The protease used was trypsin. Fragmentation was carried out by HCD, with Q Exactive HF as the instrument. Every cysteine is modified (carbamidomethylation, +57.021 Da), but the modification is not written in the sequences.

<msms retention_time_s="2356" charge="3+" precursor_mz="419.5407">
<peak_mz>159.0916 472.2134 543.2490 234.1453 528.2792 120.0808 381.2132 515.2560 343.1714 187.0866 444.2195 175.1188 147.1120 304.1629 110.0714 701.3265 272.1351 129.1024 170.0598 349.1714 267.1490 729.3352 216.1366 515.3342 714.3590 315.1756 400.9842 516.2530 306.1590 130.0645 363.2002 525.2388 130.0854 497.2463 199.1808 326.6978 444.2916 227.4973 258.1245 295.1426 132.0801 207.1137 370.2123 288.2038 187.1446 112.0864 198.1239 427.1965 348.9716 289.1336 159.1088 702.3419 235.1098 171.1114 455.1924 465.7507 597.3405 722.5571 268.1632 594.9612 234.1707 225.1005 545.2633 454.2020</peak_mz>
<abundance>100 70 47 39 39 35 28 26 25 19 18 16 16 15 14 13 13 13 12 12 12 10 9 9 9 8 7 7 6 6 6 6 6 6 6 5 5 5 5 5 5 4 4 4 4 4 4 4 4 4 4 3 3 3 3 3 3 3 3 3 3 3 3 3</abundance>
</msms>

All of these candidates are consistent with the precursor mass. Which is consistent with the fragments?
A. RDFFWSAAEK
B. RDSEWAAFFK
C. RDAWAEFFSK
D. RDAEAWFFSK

D - RDAEAWFFSK.

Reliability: 99%
Ions assigned:
imm W: 159.0916
b4: 472.2134
b5: 543.2490
y2: 234.1453
y4: 528.2792
imm F: 120.0808
y3: 381.2132
a5: 515.2560
b3: 343.1714
a4: 444.2195
y1: 147.1120
b2: 272.1351
y1-H2O: 129.1024
y5-NH3^2: 349.1714
internal FF-CO: 267.1490
b6: 729.3352
y2-H2O: 216.1366
y5: 714.3590
a3: 315.1756
y3-H2O: 363.2002
b5-H2O: 525.2388
y1-NH3: 130.0854
internal AW: 258.1245
internal FF: 295.1426
imm R-NH3: 112.0864
b4-NH3: 455.1924
b4-H2O: 454.2020